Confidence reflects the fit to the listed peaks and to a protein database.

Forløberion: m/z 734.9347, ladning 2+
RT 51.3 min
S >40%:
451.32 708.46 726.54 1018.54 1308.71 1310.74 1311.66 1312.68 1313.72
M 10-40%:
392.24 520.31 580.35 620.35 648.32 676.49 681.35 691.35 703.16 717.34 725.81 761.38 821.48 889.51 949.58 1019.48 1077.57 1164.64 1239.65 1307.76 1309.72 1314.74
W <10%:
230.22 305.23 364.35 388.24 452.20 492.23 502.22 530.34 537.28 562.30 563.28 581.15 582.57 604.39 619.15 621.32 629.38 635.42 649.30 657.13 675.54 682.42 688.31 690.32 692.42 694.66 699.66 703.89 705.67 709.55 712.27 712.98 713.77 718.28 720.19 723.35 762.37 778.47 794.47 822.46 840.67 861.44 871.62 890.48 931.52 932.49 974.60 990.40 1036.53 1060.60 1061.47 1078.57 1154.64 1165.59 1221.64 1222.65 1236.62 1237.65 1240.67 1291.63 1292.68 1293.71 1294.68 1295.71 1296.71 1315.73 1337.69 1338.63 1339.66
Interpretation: (tmtpro)-SQQLQEK(tmtpro)
Probability: 99%
Alternatives: nothing close
Theoretical neutral mass: 1467.8542 Da | Mass error: +0.4 ppm | Bond coverage: 6 of 6 | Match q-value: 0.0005 | Observed mass: 1467.855 Da
Labelled peaks: {"392.24": "b1", "451.32": "y1", "452.20": "y1 M+1", "492.23": "a2", "502.22": "b2-H2O", "520.31": "b2", "562.30": "y2-H2O", "580.35": "y2", "620.35": "a3", "648.32": "b3", "649.30": "b3 M+1", "691.35": "y3-NH3", "692.42": "y3-NH3 M+1", "708.46": "y3", "709.55": "y3 M+1", "725.81": "precursor-H2O²⁺", "761.38": "b4", "762.37": "b4 M+1", "821.48": "y4", "822.46": "y4 M+1", "889.51": "b5", "890.48": "b5 M+1", "931.52": "y5-H2O", "932.49": "y5-NH3", "949.58": "y5", "1018.54": "b6", "1019.48": "b6 M+1", "1060.60": "y6-NH3", "1061.47": "y6-NH3 M+1", "1077.57": "y6", "1078.57": "y6 M+1"}

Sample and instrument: Organism: Homo sapiens. The protease here was trypsin. Setup: Q Exactive HF, CID. Low-resolution MS/MS; allow 0.5 m/z on fragment masses.